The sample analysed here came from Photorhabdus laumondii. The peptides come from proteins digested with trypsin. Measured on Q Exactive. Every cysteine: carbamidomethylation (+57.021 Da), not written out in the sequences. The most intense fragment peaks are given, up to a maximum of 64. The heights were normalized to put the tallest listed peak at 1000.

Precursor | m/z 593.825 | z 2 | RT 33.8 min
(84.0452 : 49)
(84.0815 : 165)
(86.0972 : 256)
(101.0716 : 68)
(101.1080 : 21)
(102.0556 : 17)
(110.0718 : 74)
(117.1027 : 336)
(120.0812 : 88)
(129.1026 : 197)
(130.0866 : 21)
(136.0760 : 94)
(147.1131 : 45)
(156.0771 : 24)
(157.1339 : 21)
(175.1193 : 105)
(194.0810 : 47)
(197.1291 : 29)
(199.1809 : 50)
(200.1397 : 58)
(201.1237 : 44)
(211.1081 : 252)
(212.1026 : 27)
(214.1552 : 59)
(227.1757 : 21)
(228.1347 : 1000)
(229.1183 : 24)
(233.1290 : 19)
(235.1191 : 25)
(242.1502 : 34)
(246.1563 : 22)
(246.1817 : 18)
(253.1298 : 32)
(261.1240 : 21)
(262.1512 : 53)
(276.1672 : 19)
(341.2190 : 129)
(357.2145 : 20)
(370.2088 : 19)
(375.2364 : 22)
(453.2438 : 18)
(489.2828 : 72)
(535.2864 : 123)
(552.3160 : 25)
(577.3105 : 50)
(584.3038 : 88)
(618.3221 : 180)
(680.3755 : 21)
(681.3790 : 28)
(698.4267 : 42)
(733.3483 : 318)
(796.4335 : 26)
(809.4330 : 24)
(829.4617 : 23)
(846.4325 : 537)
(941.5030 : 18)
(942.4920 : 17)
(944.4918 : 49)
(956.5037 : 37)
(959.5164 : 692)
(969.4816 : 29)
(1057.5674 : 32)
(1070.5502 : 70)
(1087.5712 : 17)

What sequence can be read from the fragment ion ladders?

A neutral mass of 1185.635 Da follows from the precursor at m/z 593.825 with charge 2+.

y ladder, read from the C-terminal end, beginning with water plus a proton (19.018):
y1 175.1193: +156.1015 = R
y2 262.1512: +87.0319 = S
y3 375.2364: +113.0852 = L/I
y4 489.2828: +114.0464 = N
y5 618.3221: +129.0393 = E
y6 733.3483: +115.0262 = D
y7 846.4325: +113.0842 = L/I
y8 959.5164: +113.0839 = L/I
y9 1087.5712: +128.0548 = Q
From the final y ion to the full peptide (MH+): 99.07 = V

b ions in order from the N-terminus, measured from a proton (1.007):
b2 228.1347: +227.1274 = a gap that may be A + R, or L/I + N, or Q + V (this step gives no order)
b3 341.2190: +113.0843 = L/I

The matched peptide is VQILDENISR, calculated mass 1185.635 Da. The ladders do not distinguish L from I.

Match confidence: 99%
Identified fragments: 84.0452 = Imm-E-H2O, 86.0972 = Imm-L/I, 101.0716 = Imm-Q, 102.0556 = Imm-E, 175.1193 = y(1), 199.1809 = int IL-CO, 200.1397 = a(2), 201.1237 = int IS, 211.1081 = b(2)-NH3, 214.1552 = int QI-CO, 227.1757 = int IL, 228.1347 = b(2), 229.1183 = int LD, 242.1502 = int QI, 262.1512 = y(2), 341.2190 = b(3), 375.2364 = y(3), 489.2828 = y(4), 535.2864 = y(9)-H2O^2, 618.3221 = y(5), 733.3483 = y(6), 846.4325 = y(7), 941.5030 = y(8)-H2O, 942.4920 = y(8)-NH3, 959.5164 = y(8), 1070.5502 = y(9)-NH3, 1087.5712 = y(9)
Apparently also in the isolation window: KLDMPNLQVK/2 at m/z 593.34, with 147.1131 = y(1), 246.1817 = y(2), 357.2145 = b(3), 698.4267 = y(6), 829.4617 = y(7), 944.4918 = y(8), 1057.5674 = y(9)